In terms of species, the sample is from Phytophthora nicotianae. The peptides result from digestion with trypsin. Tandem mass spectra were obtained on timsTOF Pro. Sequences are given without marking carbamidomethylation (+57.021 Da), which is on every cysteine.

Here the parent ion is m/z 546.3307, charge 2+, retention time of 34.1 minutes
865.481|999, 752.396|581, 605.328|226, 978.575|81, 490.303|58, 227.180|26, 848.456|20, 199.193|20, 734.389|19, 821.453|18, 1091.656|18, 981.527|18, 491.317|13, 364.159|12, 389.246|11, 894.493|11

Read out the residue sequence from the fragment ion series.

A precursor at m/z 546.3307 with charge 2+ means a neutral mass of 1090.647 Da.

y series read C-terminus first; origin at water plus a proton (19.018):
y ion 389.246: +370.228 = an unresolved gap
y ion 490.303: +101.057 = T
y ion 605.328: +115.025 = D
y ion 752.396: +147.068 = F
y ion 865.481: +113.085 = L/I
y ion 978.575: +113.094 = L/I
End of the y ladder to MH+: 113.08 = L/I

The steps fix LLLFDT[370.228 Da], where a mass stands for residues that they leave open. L stands for leucine or isoleucine, which have the same mass.

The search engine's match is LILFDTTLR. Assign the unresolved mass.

370.228 Da is TLR, whose residues add up to 370.233.
The whole peptide comes to 1090.639 Da, against 1090.647 measured.

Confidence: 0.99
Annotation: y3 = 389.246 | y4 = 490.303 | y5 = 605.328 | y6-18 = 734.389 | y6 = 752.396 | y7-17 = 848.456 | y7 = 865.481 | y8 = 978.575 | p = 1091.656